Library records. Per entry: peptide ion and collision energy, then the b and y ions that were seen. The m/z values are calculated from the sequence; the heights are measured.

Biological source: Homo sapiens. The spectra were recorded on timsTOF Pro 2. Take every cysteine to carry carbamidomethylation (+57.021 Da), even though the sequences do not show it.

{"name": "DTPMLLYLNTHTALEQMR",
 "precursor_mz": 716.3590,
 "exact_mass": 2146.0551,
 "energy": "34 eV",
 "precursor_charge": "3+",
 "peaks": [[314.135, 831, "b3"], [434.218, 369, "y3"], [445.175, 708, "b4"], [493.248, 954, "y8²⁺"], [543.772, 677, "y9²⁺"], [558.259, 662, "b5"], [600.793, 738, "y10²⁺"], [657.335, 1000, "y11²⁺"], [671.343, 846, "b6"], [676.345, 708, "y5"], [738.867, 615, "y12²⁺"], [747.382, 508, "y6"], [795.409, 954, "y13²⁺"], [834.407, 369, "b7"], [848.429, 569, "y7"], [851.951, 631, "y14²⁺"], [917.471, 323, "y15²⁺"], [965.997, 354, "y16²⁺"], [985.488, 154, "y8"], [1016.521, 385, "y17²⁺"]]}

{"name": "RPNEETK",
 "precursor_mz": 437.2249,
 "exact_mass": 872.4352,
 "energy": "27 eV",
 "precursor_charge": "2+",
 "peaks": [[248.160, 612, "y2"], [254.161, 373, "b2"], [368.204, 478, "b3"], [497.247, 880, "b4"], [506.246, 149, "y4"], [626.289, 1000, "b5"], [717.341, 328, "y6"], [727.337, 552, "b6"]]}

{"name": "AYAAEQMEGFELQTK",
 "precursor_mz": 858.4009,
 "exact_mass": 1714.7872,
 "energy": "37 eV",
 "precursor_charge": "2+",
 "peaks": [[248.160, 681, "y2"], [306.145, 833, "b3"], [376.219, 361, "y3"], [377.182, 1000, "b4"], [489.303, 417, "y4"], [506.225, 278, "b5"], [618.346, 667, "y5"], [634.283, 347, "b6"], [765.324, 417, "b7"], [765.414, 514, "y6"], [822.436, 500, "y7"], [894.366, 333, "b8"], [951.478, 722, "y8"], [1082.519, 153, "y9"], [1227.499, 306, "b11"], [1339.620, 417, "y11"]]}

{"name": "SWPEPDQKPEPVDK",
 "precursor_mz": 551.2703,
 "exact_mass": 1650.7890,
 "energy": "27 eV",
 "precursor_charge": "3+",
 "peaks": [[274.119, 318, "b2"], [458.261, 250, "y4"], [470.759, 455, "y8²⁺"], [528.272, 267, "y9²⁺"], [576.798, 1000, "y10²⁺"], [641.320, 307, "y11²⁺"], [684.356, 256, "y6"], [689.846, 528, "y12²⁺"], [812.451, 125, "y7"], [940.510, 119, "y8"], [1152.589, 148, "y10"]]}

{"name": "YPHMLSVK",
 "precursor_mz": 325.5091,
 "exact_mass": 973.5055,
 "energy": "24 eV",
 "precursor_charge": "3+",
 "peaks": [[333.213, 1000, "y3"], [398.182, 412, "b3"], [446.297, 980, "y4"], [577.338, 784, "y5"], [714.397, 471, "y6"]]}

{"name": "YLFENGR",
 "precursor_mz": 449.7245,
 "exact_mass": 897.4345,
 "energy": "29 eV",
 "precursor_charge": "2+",
 "peaks": [[232.140, 402, "y2"], [277.155, 165, "b2"], [346.183, 960, "y3"], [475.226, 583, "y4"], [622.294, 748, "y5"], [735.378, 1000, "y6"]]}

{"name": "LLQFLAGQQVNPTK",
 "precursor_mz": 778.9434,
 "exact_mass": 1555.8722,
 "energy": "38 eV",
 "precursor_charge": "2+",
 "peaks": [[227.175, 319, "b2"], [345.213, 748, "y3"], [355.234, 933, "b3"], [459.256, 521, "y4"], [502.302, 630, "b4"], [558.325, 479, "y5"], [615.386, 294, "b5"], [686.383, 361, "y6"], [686.424, 219, "b6"], [814.442, 378, "y7"], [871.463, 1000, "y8"], [871.504, 177, "b8"], [942.500, 454, "y9"], [999.562, 227, "b9"], [1055.584, 185, "y10"], [1098.631, 193, "b10"], [1202.653, 428, "y11"], [1212.674, 286, "b11"]]}

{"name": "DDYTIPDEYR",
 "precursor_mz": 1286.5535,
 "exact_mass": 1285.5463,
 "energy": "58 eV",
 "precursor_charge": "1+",
 "peaks": [[338.182, 500, "y2"], [394.124, 500, "b3"], [467.225, 370, "y3"], [495.172, 519, "b4"], [679.305, 241, "y5"], [893.436, 611, "y7"], [1056.500, 204, "y8"], [1171.527, 1000, "y9"]]}

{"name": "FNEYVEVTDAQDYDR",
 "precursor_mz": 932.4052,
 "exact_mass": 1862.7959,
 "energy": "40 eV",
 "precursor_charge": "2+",
 "peaks": [[262.119, 376, "b2"], [290.146, 96, "y2"], [391.161, 656, "b3"], [453.209, 448, "y3"], [554.225, 616, "b4"], [568.236, 88, "y4"], [653.293, 832, "b5"], [696.295, 352, "y5"], [767.332, 432, "y6"], [782.336, 344, "b6"], [881.404, 232, "b7"], [882.359, 320, "y7"], [982.452, 96, "b8"], [983.406, 1000, "y8"], [1082.475, 192, "y9"], [1097.479, 320, "b9"], [1211.517, 360, "y10"], [1310.586, 344, "y11"], [1473.649, 176, "y12"]]}

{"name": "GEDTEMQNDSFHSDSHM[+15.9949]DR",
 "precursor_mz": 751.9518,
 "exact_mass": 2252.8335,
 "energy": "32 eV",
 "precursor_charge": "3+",
 "peaks": [[532.189, 480, "b5"], [661.272, 220, "y5"], [796.313, 540, "y13²⁺"], [861.833, 220, "y14²⁺"], [863.331, 720, "y7"], [926.355, 1000, "y15²⁺"], [1034.392, 980, "y17²⁺"]]}